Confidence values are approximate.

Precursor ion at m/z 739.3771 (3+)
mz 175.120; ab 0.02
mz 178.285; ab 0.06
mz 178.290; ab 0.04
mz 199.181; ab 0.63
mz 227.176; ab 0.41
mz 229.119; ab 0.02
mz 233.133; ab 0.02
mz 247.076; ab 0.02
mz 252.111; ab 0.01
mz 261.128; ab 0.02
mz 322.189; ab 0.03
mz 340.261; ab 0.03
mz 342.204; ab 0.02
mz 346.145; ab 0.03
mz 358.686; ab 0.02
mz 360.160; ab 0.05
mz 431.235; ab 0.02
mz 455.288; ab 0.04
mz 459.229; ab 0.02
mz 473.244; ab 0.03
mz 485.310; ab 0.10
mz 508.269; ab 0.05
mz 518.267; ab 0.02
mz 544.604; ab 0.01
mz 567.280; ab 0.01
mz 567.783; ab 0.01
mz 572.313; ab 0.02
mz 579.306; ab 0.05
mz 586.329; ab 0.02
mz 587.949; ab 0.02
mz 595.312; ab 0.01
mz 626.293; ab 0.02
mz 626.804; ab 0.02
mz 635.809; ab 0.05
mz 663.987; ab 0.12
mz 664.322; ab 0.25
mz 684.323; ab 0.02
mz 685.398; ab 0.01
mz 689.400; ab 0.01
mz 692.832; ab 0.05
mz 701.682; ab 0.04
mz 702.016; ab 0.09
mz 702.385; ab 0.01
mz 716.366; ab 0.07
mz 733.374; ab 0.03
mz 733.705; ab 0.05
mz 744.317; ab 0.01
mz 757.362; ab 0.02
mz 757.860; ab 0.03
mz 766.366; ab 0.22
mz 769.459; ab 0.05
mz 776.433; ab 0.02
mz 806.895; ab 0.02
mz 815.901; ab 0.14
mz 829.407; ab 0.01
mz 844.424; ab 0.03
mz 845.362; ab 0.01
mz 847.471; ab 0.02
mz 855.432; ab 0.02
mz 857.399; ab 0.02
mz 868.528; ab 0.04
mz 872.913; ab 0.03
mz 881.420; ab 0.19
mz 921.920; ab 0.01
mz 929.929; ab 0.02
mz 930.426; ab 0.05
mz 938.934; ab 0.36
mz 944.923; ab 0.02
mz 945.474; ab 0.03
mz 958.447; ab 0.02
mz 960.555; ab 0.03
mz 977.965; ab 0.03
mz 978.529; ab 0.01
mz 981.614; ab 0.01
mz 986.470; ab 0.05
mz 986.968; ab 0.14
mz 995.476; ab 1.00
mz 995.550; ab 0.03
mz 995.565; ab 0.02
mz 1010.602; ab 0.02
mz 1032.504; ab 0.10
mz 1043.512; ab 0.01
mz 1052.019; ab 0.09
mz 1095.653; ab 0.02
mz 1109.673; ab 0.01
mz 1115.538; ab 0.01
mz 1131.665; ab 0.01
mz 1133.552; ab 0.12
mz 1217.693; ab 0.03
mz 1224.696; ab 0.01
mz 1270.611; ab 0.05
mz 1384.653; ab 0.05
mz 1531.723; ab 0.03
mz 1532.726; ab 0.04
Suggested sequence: IILDMVFNHTSTQHAWFR
Conf.: 99%
Modifications: none
Theoretical neutral mass: 2215.0997 Da
Cleavages seen: 17 of 17
Taxon: Escherichia coli
Precursor neutral mass: 2215.109 Da
Assigned peaks:
y16(2+): 995.48
a2: 199.18
b2: 227.18
y15(2+): 938.93
y16(3+) iso1: 664.32
y12(2+): 766.37
y14(2+): 881.42
y13(2+): 815.90
y16-17(2+): 986.97
y16(3+): 663.99
y9: 1133.55
y8: 1032.50
y17(2+): 1052.02
y17(3+) iso1: 702.02
y5: 716.37
internal LDM: 360.16
y10: 1270.61
y3: 508.27
y16-18(2+): 986.47
y15-17(2+): 930.43
y11(2+): 692.83
y10(2+): 635.81
y11: 1384.65
parent-17(3+): 733.71
y4: 579.31
b4: 455.29
y12 iso1: 1532.73
y17(3+): 701.68
b3: 340.26
y12-17(2+): 757.86
y2: 322.19
y12: 1531.72
parent-18(3+): 733.37
y14-17(2+): 872.91
internal DMV: 346.15
y7(2+): 473.24
y6: 844.42
y7: 945.47
y1: 175.12
y15(3+): 626.29
internal LDMV: 459.23
internal LD: 229.12
y15-18(2+): 929.93
internal DM: 247.08
y5(2+): 358.69
y13-18(2+): 806.90
y11-17(2+): 684.32
internal ILD: 342.20
y10-18(2+): 626.80
b5: 586.33
y12-18(2+): 757.36
y9-18: 1115.54
y17-17(2+): 1043.51
internal NH: 252.11
y9(2+) iso1: 567.78
y9(2+): 567.28
b6: 685.40

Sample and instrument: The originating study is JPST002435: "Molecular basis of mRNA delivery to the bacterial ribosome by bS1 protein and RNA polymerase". The sample was taken from Escherichia coli. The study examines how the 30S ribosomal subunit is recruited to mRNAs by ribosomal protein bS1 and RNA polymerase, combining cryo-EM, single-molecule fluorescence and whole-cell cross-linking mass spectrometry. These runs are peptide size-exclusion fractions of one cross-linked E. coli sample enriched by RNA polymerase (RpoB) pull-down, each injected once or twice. The sample: fraction: peptide SEC fraction 10. The digest was prepared with trypsin. Precursors were fragmented using HCD; instrument: Orbitrap Fusion Lumos.